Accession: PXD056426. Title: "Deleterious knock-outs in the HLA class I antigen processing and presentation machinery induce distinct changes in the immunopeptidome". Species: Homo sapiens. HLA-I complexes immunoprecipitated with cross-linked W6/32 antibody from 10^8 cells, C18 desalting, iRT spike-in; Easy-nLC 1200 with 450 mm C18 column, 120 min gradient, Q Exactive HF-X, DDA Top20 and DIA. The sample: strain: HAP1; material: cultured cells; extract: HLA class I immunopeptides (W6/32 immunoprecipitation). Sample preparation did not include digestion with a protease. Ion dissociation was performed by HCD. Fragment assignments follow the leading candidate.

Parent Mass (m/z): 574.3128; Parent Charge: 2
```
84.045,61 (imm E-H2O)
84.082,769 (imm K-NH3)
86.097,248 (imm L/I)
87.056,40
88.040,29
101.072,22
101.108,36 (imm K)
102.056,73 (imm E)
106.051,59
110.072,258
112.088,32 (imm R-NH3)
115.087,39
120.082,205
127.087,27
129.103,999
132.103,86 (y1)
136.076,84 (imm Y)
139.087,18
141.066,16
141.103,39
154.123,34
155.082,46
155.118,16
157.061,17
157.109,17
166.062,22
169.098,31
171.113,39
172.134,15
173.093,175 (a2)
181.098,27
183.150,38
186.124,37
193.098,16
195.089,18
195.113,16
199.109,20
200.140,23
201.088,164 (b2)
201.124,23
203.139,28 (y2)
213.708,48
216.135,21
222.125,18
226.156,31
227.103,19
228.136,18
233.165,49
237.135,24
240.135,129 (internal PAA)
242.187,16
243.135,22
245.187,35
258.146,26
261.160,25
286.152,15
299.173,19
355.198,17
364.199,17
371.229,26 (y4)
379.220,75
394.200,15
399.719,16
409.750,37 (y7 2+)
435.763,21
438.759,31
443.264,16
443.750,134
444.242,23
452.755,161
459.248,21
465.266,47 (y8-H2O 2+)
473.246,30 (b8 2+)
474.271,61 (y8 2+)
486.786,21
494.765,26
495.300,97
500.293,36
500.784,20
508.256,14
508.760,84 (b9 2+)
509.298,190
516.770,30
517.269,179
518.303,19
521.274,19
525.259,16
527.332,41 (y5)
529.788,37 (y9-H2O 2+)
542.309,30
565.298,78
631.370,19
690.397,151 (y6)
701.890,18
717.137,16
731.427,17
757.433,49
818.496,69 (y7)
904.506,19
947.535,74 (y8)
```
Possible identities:
- AEEKYRPAAL | 0.99
Mods: none | Molecular formula: C51H82N14O16 | Monoisotopic mass: 1146.6033 Da | Mass error: +6.7 ppm | Backbone bonds with an ion: 7 of 9 | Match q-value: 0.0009 | Source protein: Ubiquitin carboxyl-terminal hydrolase 34 (USP34, Q70CQ2) | Protein positions: 2505-2514 | Taxon: Homo sapiens | Neutral mass: 1146.611 Da | Order not shown by the fragments: A1-E2, P7-A8